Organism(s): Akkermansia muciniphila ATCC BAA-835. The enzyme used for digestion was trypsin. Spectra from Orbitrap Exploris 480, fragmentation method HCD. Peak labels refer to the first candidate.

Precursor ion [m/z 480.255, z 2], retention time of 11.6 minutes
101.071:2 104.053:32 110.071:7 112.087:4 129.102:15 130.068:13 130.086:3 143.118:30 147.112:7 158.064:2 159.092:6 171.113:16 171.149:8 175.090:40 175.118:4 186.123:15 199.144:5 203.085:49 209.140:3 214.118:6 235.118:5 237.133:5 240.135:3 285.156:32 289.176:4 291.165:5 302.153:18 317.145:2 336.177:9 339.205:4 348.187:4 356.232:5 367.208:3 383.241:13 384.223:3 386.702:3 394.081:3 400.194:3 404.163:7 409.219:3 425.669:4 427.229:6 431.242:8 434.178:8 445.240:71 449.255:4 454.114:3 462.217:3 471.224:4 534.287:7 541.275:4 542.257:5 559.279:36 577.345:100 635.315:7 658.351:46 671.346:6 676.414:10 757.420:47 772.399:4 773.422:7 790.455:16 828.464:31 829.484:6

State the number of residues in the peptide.
10 residues.

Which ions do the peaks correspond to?
- 147.112: y1 +K
- 291.165: y3 +SG
- 348.187: y4 +G
- 445.240: y5 +P
- 559.279: y6 +N
- 658.351: y7 +V
- 757.420: y8 +V
- 203.085: b2 +MA
- 302.153: b3 +V
- 129.102: y1-18
- 130.086: y1-17
- 186.123: y2-18
- 427.229: y5-18
- 214.118: y5-18(2+)
- 541.275: y6-18
- 542.257: y6-17
- 175.090: a2
- 171.149: internal VV-28
- 199.144: internal VV
- 104.053: imm M

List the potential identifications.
{"MAVVNPGSGK": 0.99}
Apparently also in the isolation window: GLNVPPHVK (2+), giving b2 171.113, b3 285.156, y3 383.241, b4 384.223, y5 577.345, y6 676.414, y7 790.455